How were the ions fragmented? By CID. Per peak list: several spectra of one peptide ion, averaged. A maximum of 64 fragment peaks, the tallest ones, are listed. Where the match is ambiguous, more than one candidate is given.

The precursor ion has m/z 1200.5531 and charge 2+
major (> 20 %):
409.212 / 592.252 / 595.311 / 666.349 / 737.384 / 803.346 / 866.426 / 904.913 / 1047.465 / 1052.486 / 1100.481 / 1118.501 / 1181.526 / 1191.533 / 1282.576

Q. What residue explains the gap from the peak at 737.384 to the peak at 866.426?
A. The spacing of 129.042 matches glutamate (E), whose residue mass is 129.043.

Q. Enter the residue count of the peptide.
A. The peptide has 22 residues.

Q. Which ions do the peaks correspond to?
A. 409.212 = y_3 | 595.311 = y_5 | 666.349 = y_6 | 737.384 = y_7 | 866.426 = y_8 | 1052.486 = y_10 | 1181.526 = y_11 | 1282.576 = y_12 | 904.913 = y_17^2+ | 1100.481 = y_20^2+ | 592.252 = b_5 | 803.346 = b_7 | 1047.465 = b_9 | 1118.501 = b_10 | 1191.533 = parent-H2O^2+

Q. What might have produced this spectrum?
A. VTFDEPNPFATEGEEAASVAYR (prob. 0.99)

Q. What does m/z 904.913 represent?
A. m/z 904.913: y_17^2+, the last 17 residues (PNPFATEGEEAASVAYR), charge 2+.

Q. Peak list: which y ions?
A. y3, y5, y6, y7, y8, y10, y11, y12, y17 and y20.

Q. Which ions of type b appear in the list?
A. b5, b7, b9 and b10.